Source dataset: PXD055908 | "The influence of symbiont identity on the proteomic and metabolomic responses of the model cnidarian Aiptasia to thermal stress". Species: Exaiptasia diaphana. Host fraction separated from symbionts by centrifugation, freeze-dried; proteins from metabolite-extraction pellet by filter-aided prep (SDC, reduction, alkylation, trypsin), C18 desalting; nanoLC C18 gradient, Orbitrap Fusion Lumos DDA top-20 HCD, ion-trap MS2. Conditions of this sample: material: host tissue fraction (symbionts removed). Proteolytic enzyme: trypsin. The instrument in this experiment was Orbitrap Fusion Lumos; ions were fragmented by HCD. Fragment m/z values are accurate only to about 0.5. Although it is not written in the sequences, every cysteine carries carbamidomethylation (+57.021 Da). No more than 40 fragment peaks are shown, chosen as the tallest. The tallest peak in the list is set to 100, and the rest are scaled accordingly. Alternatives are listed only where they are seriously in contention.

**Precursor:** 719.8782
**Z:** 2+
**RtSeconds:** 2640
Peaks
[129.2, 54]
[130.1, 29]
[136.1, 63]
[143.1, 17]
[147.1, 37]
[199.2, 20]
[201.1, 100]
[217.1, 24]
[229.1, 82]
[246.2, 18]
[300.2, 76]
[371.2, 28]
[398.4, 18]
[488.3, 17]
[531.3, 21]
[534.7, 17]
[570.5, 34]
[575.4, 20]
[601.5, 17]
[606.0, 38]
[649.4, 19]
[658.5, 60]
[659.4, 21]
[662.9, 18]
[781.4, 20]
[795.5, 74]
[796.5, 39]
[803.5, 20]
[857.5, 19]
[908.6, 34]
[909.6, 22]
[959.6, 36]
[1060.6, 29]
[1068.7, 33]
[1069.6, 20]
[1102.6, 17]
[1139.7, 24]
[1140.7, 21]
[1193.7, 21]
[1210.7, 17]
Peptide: DLAACIHGLQNVK
Confidence: almost certain
Mods: only the fixed ones
Elemental formula: C61H103N19O19S
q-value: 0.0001
From protein: Isocitrate dehydrogenase [NADP] (A0A913YCK2)
Residues the ladder does not order: D1-L2, Q10-N11
Explained peaks: y1-H2O at 129.2; y1 at 147.1; a2 at 201.1; b2 at 229.1; y2 at 246.2; b3 at 300.2; b4 at 371.2; y7++ at 398.4; y4 at 488.3; b5 at 531.3; y10++ at 570.5; y5 at 601.5; y11++ at 606.0; y6 at 658.5; y6 iso1 at 659.4; b7 at 781.4; y7 at 795.5; y7 iso1 at 796.5; y8 at 908.6; y8 iso1 at 909.6; y9 at 1068.7; y9 iso1 at 1069.6; y10 at 1139.7; y10 iso1 at 1140.7; b11 at 1193.7; y11 at 1210.7